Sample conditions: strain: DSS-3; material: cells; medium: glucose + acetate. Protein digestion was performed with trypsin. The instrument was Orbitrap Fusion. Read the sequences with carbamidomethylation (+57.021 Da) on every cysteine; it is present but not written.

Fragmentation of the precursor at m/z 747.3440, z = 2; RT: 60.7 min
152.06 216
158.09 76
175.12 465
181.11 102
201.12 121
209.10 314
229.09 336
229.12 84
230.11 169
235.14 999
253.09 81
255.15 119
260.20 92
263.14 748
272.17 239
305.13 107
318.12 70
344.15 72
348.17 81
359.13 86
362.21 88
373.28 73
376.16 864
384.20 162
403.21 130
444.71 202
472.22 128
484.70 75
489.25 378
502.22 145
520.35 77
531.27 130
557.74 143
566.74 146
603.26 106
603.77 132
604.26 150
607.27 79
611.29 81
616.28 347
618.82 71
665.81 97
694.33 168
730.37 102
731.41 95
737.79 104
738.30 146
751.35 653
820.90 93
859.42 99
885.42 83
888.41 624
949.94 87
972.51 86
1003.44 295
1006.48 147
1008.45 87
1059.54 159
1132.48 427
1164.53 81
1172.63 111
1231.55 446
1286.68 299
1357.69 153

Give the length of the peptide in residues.
12 residues long.

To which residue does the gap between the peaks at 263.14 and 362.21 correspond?
With a residue mass of 99.07, valine (V) matches the gap of 99.07.

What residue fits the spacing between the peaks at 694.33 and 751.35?
A difference of 57.02 is observed; it matches glycine (G), residue mass 57.02.

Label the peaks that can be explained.
a2 at 235.14 | b2 at 263.14 | y6 at 751.35 | y7 at 888.41 | y1 at 175.12 | y10 at 1231.55 | y9 at 1132.48 | y10²⁺ at 616.28 | y8 at 1003.44 | y2 at 272.17 | y7²⁺ at 444.71 | y5 at 694.33 | y9²⁺ at 566.74 | y8²⁺ at 502.22 | y9-H2O²⁺ at 557.74 | y3 at 403.21 | y4 at 531.27 | int VE-CO at 201.12 | y2-NH3 at 255.15 | y11²⁺ at 665.81 | b3 at 362.21 | int VE at 229.12 | int DH at 253.09 | y10-H2O²⁺ at 607.27 | y1-NH3 at 158.09 | int VED at 344.15

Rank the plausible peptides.
YVVEDHGYQMPR
Chance of being right: 99%

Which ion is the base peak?
Peak m/z 235.14 -> a2: the first 2 residues (YV), charge 1+, minus CO.

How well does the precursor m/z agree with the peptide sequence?
Since the calculated m/z is 747.3457, the error works out to -2.3 ppm.

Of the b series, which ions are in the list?
b2 and b3.

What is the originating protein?
Branched-chain amino acid ABC transporter, periplasmic substrate-binding protein (SPO1846, Q5LSC2, Ruegeria pomeroyi), residues 76 to 87.